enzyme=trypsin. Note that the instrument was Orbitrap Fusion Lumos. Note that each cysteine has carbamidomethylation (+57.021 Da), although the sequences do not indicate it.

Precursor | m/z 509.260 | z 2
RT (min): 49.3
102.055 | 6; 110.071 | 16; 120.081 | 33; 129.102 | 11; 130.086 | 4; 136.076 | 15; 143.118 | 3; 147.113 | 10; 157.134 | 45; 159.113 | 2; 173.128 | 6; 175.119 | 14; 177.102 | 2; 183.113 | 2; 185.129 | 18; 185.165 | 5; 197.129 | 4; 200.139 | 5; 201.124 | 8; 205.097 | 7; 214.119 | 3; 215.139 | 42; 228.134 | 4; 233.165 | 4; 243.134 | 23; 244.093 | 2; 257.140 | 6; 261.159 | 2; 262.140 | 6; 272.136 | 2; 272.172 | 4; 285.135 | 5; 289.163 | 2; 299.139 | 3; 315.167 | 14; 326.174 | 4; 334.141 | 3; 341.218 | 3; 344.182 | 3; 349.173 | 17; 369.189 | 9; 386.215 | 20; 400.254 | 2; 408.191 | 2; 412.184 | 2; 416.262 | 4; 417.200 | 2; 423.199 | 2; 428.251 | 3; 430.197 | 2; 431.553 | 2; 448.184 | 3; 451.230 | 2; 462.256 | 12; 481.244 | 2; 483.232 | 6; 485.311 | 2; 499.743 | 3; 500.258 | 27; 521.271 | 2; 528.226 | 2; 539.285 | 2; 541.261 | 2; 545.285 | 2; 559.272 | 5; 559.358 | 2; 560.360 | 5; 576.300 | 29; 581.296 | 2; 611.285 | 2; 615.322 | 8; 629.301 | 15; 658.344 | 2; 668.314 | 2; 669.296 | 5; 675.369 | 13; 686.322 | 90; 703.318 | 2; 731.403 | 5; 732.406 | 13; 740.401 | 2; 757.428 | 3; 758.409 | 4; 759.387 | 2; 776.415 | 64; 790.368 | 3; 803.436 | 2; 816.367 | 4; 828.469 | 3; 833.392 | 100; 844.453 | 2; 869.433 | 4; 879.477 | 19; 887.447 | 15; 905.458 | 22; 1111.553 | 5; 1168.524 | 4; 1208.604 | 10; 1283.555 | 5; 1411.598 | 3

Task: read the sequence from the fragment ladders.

The precursor ion (m/z 509.260, charge 2+) has a neutral mass of 1016.505 Da.

For the y series, read from the C-terminus and start from water plus a proton (19.018):
y1 175.119: +156.101 = R
y2 289.163: +114.044 = N
y3 386.215: +97.052 = P
y4 500.258: +114.043 = N
y5 629.301: +129.043 = E
y6 686.322: +57.021 = G
y7 833.392: +147.070 = F
MH+ - last y ion: 184.12 = a gap (could be A + L/I, in either order)

Sequence with mass gaps: [gap 184.12]FGENPNR.

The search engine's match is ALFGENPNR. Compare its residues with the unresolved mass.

184.12 = AL (calculated 184.121)
Its calculated mass is 1016.504 Da, and the precursor gives 1016.505.

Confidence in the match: 99%
Fragment matches:
- 102.055: imm(E)
- 120.081: imm(F)
- 157.134: a2
- 175.119: y1
- 177.102: int FG-28
- 185.129: b2
- 205.097: int FG
- 233.165: int LF-28
- 244.093: int EN
- 261.159: int LF
- 272.136: y2-17
- 289.163: y2
- 334.141: int FGE
- 369.189: y3-17
- 386.215: y3
- 408.191: y7-18(2+)
- 417.200: y7(2+)
- 448.184: int FGEN
- 483.232: y4-17
- 500.258: y4
- 611.285: y5-18
- 629.301: y5
- 668.314: y6-18
- 669.296: y6-17
- 686.322: y6
- 816.367: y7-17
- 833.392: y7
Another precursor seems to contribute: LETVNLSDK [z=2] - y1 147.113, b2 243.134, y2 262.140, b3 344.182, y3 349.173, y4 462.256, y5 576.300, y6 675.369, y7 776.415, y8 905.458